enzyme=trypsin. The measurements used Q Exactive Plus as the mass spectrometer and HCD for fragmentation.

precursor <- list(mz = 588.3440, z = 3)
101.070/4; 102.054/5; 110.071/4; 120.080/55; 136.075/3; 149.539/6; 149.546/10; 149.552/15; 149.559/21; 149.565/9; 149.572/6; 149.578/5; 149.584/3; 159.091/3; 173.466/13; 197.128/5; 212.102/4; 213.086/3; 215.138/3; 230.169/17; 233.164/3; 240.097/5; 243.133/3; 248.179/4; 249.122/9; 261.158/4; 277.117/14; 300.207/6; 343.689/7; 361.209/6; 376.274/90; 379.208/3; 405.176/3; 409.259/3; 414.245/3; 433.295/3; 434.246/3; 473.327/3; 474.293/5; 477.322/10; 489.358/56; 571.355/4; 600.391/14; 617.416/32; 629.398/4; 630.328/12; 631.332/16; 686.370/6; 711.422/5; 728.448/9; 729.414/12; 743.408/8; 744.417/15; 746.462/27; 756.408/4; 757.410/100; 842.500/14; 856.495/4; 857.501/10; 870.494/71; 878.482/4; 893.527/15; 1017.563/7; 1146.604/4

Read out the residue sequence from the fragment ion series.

The precursor's neutral mass is 1762.010 Da, given m/z 588.3440 and charge 3+.

Start at 19.018 (water plus a proton) and follow the y series from the C-terminus:
y1 376.274: +357.256 = K(+229.16)
y2 489.358: +113.084 = L/I
y3 617.416: +128.058 = Q
y4 746.462: +129.046 = E
y5 893.527: +147.065 = F
Interval from the last y ion to the full peptide (MH+): 869.49 = an unread stretch

b ladder, read from the N-terminal end, beginning with a proton (1.007):
b1 361.209: +360.202 = M with the terminal +229.16
b2 474.293: +113.084 = L/I
b4 686.370: +212.077 = maybe D + P; order not shown
b5 757.410: +71.040 = A
b6 870.494: +113.084 = L/I
b7 1017.563: +147.069 = F
b8 1146.604: +129.041 = E
Interval from the last b ion to the full peptide (MH+ less H2O): 598.40 = an unread stretch

Result: (+229.16)-ML<gap 212.077>ALFEQLK(+229.16), incomplete where a mass is shown. L = Leu or Ile.

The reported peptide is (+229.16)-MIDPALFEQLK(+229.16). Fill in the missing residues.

212.077 Da is DP, whose residues add up to 212.080.
The peptide's calculated mass is 1762.010 Da.

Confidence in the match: 0.99
Peak assignments:
101.070: immonium Q
102.054: immonium E
120.080: immonium F
213.086: DP internal
230.169: intact tag
233.164: LF-CO internal
249.122: FE-CO internal
261.158: LF internal
277.117: FE internal
361.209: b1
376.274: y1
405.176: FEQ internal
474.293: b2
489.358: y2
600.391: y3-NH3
617.416: y3
686.370: b4
728.448: y4-H2O
729.414: a5
746.462: y4
757.410: b5
842.500: a6
870.494: b6
893.527: y5
1017.563: b7
1146.604: b8